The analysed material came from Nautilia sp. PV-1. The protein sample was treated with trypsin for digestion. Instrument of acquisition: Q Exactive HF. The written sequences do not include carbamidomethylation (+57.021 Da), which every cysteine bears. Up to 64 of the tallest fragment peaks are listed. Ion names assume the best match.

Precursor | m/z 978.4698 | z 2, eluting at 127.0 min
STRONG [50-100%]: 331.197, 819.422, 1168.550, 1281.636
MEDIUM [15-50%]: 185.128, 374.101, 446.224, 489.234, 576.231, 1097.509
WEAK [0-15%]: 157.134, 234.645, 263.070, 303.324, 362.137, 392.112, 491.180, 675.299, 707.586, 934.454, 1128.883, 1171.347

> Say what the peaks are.
  331.197 y3 +PSK
  446.224 y4 +D
  819.422 y7 +PYI
  934.454 y8 +D
  1097.509 y9 +Y
  1168.550 y10 +A
  1281.636 y11 +I
  185.128 b2 +AL
  576.231 b5 +EM[+15.9949]D
  675.299 b6 +V
  157.134 a2
  263.070 internal M[+15.9949]D
  362.137 internal M[+15.9949]DV
  374.101 internal EM[+15.9949]D-H2O
  392.112 internal EM[+15.9949]D
  489.234 internal DPYI
  491.180 internal EM[+15.9949]DV

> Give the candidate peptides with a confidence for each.
ALEM[+15.9949]DVIAYDPYIDPSK
Est. probability: 0.99

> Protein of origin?
D-3-phosphoglycerate dehydrogenase (serA, B9L9K8, Nautilia profundicola), residues 162 to 178.